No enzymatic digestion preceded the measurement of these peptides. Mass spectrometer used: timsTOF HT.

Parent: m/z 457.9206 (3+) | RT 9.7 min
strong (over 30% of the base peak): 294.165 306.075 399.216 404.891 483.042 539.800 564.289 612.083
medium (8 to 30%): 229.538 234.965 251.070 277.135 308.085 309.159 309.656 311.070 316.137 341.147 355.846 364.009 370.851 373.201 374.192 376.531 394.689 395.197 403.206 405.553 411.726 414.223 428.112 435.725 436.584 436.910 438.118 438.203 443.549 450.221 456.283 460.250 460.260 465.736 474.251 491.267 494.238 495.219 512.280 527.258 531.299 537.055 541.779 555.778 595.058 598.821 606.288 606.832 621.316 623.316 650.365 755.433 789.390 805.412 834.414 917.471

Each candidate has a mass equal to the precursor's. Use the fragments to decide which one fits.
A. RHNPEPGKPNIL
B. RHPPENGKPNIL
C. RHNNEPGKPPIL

RHPPENGKPNIL, candidate B.

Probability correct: 99%
Fragment assignments: y10^2 539.800; b2 294.165; b10^2 564.289; b10-NH3^2 555.778; y4 456.283; internal-PPENG 495.219; b5^2 309.159; b3-H2O 373.201; b7^2 394.689; b2-NH3 277.135; b8-NH3^2 450.221; y9^2 491.267; y7 755.433; b3-NH3 374.192